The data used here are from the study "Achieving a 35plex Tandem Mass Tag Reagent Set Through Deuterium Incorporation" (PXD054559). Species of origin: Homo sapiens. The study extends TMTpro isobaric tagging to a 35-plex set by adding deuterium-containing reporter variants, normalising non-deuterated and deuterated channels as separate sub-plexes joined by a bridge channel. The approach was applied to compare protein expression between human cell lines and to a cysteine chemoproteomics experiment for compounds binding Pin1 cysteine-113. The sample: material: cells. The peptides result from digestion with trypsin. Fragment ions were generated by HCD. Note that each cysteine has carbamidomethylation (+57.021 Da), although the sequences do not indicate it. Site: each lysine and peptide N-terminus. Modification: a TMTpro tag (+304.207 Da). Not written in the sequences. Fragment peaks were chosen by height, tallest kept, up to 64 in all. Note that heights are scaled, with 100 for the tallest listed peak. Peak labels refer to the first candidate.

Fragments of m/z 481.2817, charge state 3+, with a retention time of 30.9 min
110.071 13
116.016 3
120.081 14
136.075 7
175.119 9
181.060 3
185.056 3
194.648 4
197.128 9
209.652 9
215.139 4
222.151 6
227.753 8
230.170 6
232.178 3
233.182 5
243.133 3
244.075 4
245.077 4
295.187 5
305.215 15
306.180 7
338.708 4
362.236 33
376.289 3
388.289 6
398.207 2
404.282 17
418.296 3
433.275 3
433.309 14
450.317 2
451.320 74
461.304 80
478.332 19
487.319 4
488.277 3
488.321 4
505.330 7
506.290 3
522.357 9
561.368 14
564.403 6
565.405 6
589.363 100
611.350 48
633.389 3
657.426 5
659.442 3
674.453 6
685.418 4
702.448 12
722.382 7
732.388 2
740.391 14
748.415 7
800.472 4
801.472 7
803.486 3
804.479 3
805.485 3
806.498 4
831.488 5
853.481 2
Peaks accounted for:
b3: 589.36
b2: 461.30
y1: 451.32
y2: 611.35
b1: 362.24
tag ion: 305.22
a2: 433.31
a3: 561.37
y3: 740.39
b4: 702.45
y2(2+): 306.18
y3-18: 722.38
a4: 674.45
b5: 831.49
LE-28 internal: 215.14
b4-17: 685.42
LE internal: 243.13
y4: 853.48
Suggested sequence: GVQLECK
Estimated probability: 99%
Chemical formula: C50[13C]14H110N12[15N]4O18S | Calculated mass: 1440.8256 Da | Error: -1.6 ppm | Intensity explained: 63% | Bond coverage: 6 of 6 | Protein's organism: Homo sapiens